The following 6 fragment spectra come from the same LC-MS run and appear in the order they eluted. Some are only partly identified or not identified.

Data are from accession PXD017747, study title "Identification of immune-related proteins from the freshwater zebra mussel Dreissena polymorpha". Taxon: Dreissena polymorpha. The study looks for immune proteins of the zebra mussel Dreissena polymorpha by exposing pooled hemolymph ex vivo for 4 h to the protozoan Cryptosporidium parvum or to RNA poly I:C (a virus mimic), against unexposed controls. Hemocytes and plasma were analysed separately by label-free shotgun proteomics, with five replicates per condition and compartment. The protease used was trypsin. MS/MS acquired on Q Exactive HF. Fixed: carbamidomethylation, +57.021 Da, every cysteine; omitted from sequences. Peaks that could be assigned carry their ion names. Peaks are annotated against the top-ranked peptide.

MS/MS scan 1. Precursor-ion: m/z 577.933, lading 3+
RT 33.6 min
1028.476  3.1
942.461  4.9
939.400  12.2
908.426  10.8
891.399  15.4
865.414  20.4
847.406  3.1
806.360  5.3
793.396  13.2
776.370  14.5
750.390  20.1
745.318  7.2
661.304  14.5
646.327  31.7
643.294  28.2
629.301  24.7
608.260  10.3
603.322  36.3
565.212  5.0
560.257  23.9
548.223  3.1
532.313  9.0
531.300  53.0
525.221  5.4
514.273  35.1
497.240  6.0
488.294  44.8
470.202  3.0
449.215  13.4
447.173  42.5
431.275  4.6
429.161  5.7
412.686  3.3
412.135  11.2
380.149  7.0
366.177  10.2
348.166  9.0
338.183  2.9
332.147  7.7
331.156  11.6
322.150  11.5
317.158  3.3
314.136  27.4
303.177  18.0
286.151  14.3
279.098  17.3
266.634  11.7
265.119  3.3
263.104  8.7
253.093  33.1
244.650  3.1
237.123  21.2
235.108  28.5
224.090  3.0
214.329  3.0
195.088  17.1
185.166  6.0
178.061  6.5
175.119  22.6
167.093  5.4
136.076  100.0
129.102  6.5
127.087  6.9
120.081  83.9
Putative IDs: not identified
Neutral mass: 1730.777 Da

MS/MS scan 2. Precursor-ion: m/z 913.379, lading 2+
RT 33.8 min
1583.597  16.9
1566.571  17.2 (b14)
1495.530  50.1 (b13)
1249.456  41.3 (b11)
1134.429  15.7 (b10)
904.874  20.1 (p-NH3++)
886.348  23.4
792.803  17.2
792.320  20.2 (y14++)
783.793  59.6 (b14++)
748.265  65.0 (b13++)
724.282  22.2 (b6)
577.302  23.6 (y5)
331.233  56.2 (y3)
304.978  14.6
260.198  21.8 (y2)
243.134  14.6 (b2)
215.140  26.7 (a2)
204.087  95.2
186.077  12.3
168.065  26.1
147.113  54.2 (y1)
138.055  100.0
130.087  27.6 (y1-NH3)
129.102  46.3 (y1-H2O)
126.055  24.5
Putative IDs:
1. LESQEDTHGDDMDALK with a sodium ion in place of a proton (+21.982 Da) (unlocalised) (40%)
Neutral mass: 1824.743 Da

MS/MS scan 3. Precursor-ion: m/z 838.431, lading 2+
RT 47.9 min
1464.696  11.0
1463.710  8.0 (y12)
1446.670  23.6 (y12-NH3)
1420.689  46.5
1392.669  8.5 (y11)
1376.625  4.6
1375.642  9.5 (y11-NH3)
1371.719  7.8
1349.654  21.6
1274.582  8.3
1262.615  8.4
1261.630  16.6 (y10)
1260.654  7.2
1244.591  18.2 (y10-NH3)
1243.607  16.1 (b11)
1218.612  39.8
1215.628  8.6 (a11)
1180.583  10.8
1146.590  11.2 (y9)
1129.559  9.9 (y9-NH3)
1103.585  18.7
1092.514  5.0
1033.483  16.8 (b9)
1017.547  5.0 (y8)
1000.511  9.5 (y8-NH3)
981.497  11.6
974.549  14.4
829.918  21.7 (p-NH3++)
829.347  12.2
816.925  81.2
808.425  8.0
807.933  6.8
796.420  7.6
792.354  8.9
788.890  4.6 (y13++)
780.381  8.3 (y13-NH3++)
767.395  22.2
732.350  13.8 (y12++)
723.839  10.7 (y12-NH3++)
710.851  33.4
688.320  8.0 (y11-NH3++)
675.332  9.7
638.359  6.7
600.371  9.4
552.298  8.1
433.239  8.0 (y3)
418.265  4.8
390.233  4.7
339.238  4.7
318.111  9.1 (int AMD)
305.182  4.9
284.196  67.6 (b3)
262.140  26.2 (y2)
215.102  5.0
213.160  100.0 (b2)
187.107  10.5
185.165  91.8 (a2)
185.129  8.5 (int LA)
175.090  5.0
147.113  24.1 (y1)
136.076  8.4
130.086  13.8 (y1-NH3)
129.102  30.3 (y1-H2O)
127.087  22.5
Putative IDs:
1. VLAMDESMRPIK[Carbamyl]DK (70%)
Neutral mass: 1674.847 Da

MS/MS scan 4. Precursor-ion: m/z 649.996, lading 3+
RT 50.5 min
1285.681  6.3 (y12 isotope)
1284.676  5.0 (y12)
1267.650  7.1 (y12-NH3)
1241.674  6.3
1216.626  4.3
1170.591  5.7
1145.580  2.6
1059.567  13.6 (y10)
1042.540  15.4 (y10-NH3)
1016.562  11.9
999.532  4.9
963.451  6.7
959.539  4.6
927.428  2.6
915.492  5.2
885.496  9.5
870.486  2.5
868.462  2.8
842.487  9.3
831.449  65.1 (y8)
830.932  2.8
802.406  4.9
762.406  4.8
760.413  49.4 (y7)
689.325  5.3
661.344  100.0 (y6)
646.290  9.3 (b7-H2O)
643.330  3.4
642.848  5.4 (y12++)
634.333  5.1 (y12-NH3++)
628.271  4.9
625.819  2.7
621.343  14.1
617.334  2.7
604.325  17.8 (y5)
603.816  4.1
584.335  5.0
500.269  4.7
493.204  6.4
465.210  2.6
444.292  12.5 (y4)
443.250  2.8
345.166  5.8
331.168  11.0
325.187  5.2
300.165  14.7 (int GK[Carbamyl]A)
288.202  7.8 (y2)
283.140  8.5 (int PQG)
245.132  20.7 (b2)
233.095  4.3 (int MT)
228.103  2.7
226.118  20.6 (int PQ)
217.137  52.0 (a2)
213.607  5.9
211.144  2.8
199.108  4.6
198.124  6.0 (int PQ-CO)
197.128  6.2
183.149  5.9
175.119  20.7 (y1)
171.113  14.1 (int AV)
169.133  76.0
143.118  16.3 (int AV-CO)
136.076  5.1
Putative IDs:
1. LMTGSSSPQGK[Carbamyl]AVGCGVLR (90%)
Mods: carbamylation on K11; Chemical formula: C79H138N26O27S2; Intensity explained: 64%; Backbone bonds with an ion: 10 of 18; Protein match: Uncharacterized protein (DPMN_121836, A0A9D4GNJ1); Organism: Dreissena polymorpha; Neutral mass: 1946.966 Da

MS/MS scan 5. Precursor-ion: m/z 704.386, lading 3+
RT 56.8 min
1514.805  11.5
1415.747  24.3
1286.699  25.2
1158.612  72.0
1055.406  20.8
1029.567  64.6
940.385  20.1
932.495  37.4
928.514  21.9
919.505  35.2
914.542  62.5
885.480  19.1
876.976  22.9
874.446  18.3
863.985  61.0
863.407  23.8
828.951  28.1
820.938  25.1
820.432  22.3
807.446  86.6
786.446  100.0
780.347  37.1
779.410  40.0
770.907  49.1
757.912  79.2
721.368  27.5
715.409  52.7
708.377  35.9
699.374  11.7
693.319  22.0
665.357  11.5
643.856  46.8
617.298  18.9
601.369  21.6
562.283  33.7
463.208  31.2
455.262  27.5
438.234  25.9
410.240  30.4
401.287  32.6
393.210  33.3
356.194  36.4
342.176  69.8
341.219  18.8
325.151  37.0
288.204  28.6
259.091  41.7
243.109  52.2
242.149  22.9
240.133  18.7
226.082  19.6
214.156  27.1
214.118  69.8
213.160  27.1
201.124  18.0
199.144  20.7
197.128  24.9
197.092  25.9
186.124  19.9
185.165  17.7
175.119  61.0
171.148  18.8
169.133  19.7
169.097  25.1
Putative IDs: no peptide assigned
Neutral mass: 2110.136 Da

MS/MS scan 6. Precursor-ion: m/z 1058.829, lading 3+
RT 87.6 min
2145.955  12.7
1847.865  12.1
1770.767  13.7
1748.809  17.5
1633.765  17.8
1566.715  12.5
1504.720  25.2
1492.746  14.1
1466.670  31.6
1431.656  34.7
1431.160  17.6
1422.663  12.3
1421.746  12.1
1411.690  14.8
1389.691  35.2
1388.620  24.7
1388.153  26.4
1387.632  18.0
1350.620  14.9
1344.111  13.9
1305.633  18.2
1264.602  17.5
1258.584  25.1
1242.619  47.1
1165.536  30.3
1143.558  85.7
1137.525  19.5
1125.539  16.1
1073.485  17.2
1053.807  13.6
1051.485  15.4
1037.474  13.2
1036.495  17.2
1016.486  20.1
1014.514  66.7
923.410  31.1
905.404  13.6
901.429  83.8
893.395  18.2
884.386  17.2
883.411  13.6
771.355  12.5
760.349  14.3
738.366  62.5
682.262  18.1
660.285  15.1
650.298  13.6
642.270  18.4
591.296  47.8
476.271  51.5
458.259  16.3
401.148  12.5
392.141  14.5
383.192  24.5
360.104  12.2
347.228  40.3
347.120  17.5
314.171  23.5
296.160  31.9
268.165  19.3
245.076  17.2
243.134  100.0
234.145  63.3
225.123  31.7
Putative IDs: no peptide assigned
Neutral mass: 3173.465 Da